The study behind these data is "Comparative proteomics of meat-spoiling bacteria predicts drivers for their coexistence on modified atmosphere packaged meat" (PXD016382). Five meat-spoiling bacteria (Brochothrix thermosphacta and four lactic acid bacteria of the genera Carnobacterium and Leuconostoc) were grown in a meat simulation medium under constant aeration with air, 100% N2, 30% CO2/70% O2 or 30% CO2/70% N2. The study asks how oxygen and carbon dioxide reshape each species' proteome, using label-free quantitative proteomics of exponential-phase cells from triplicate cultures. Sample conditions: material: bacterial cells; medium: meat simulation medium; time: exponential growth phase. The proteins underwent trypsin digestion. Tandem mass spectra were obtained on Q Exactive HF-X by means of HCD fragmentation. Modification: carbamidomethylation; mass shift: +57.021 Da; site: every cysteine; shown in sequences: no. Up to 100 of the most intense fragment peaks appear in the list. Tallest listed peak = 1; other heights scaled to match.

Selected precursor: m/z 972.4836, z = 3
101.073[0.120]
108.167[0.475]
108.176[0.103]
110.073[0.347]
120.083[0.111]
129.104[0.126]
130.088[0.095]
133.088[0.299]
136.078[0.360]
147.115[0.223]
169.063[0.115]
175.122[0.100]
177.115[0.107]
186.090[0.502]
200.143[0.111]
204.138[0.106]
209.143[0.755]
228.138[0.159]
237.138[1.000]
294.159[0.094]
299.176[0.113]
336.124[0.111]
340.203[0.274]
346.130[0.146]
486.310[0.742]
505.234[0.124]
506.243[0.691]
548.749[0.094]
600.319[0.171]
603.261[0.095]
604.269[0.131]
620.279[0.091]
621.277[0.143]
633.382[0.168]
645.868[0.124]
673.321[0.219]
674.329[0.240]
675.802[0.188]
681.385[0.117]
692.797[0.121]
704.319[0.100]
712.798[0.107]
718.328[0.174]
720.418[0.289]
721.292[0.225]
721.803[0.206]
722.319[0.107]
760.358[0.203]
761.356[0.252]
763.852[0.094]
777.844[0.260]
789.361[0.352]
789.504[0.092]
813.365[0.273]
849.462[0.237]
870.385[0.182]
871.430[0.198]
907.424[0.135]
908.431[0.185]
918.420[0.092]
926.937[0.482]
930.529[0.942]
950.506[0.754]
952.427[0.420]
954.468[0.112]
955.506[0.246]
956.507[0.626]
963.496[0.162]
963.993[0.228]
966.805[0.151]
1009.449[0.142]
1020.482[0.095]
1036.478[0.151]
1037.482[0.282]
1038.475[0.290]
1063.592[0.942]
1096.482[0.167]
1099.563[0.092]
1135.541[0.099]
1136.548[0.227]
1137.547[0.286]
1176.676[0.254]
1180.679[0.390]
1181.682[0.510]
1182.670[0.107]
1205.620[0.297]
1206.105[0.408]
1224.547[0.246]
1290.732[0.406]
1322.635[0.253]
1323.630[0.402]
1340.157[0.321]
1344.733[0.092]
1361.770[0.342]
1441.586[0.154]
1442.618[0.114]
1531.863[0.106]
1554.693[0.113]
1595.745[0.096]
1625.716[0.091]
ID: HVGPDPDAYGSQCGLANIITESFPNKK
Confidence: almost certain
Modifications: only the fixed ones; Molecular formula: C127H195N35O42S; Error: +12.7 ppm; Intensity explained: 56%; Backbone bonds with an ion: 21 of 26; Neutral mass: 2914.429 Da
Assigned peaks: 101.07 Q immonium, 110.07 H immonium, 120.08 F immonium, 129.10 y1-H2O, 130.09 y1-NH3, 136.08 Y immonium, 147.12 y1, 200.14 int NI-CO, 209.14 a2, 228.14 int NI, 237.14 b2, 294.16 b3, 299.18 int LAN, 340.20 int PNK, 486.31 y4, 505.23 b10 2+, 506.24 b5, 548.75 b11 2+, 604.27 b12-NH3 2+, 633.38 y5, 645.87 y11 2+, 681.39 y12 2+, 692.80 b13 2+, 712.80 b14-NH3 2+, 718.33 b7, 720.42 y6, 721.29 b14 2+, 777.84 b15 2+, 789.36 b8, 813.37 b16 2+, 849.46 y7, 870.39 b17 2+, 918.42 b18-NH3 2+, 926.94 b18 2+, 950.51 y8, 952.43 b9, 966.81 parent-NH3 3+, 1009.45 b10, 1063.59 y9, 1096.48 b11, 1099.56 y20 2+, 1176.68 y10, 1205.62 y22 2+, 1224.55 b12, 1290.73 y11, 1340.16 y25 2+, 1344.73 y12-NH3, 1361.77 y12, 1441.59 b14, 1531.86 y14, 1554.69 b15, 1625.72 b16
Probably mixed in: GQYGDVWVEFSPNEEGK [z=2] - 186.09 b2, 204.14 y2, 620.28 b6, 673.32 y6, 760.36 y7, 907.42 y8, 1036.48 y9, 1135.54 y10